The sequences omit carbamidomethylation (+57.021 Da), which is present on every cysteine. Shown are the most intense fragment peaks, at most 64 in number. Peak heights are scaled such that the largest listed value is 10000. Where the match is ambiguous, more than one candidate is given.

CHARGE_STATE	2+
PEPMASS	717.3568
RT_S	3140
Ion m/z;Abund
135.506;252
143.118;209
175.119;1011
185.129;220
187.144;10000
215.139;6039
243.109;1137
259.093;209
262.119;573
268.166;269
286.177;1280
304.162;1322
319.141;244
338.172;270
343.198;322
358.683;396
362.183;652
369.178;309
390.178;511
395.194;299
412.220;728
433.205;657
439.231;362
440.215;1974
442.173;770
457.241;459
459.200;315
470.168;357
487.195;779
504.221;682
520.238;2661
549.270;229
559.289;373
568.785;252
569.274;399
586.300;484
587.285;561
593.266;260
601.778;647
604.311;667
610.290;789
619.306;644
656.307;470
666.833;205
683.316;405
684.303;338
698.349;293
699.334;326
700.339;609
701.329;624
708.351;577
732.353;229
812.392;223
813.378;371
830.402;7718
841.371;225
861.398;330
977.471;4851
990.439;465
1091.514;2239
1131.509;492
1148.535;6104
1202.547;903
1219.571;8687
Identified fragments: y1 at 175.119 | y2 at 304.162 | y3 at 433.205 | y4 at 520.238 | y5 at 619.306 | y6^2 at 358.683 | y7 at 830.402 | y8 at 977.471 | y9 at 1091.514 | y10 at 1148.535 | y11 at 1219.571 | y11^2 at 610.290 | y12^2 at 666.833 | b2 at 215.139 | b3 at 286.177 | b4 at 343.198 | b5 at 457.241 | b6 at 604.311 | y6-18 at 698.349 | y6-17 at 699.334 | y7-18 at 812.392 | y7-17 at 813.378 | y10-17 at 1131.509 | y11-17 at 1202.547 | y11-17^2 at 601.778 | b3-18 at 268.166 | b5-18 at 439.231 | b5-17 at 440.215 | b6-18 at 586.300 | b6-17 at 587.285 | b7-18 at 700.339 | b7-17 at 701.329 | a2 at 187.144 | p-18^2 at 708.351 | LA internal at 185.129 | AGN internal at 243.109 | EE internal at 259.093 | NF internal at 262.119 | GNF internal at 319.141 | AGNF internal at 390.178
Putative IDs:
* TLAGNFNPVSEER, probability 0.99
Theoretical neutral mass: 1432.6947 Da | Precursor error: +3.1 ppm | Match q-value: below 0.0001 | Source protein: Cation-dependent mannose-6-phosphate receptor (M6pr, A0A8C2MCD2) | Protein's organism: Cricetulus griseus | Measured neutral mass: 1432.699 Da | Residues the ladder does not order: none

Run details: Taxonomy: Cricetulus griseus. Proteins were cut into peptides with trypsin. Mass spectrometer Orbitrap Eclipse, fragmentation HCD.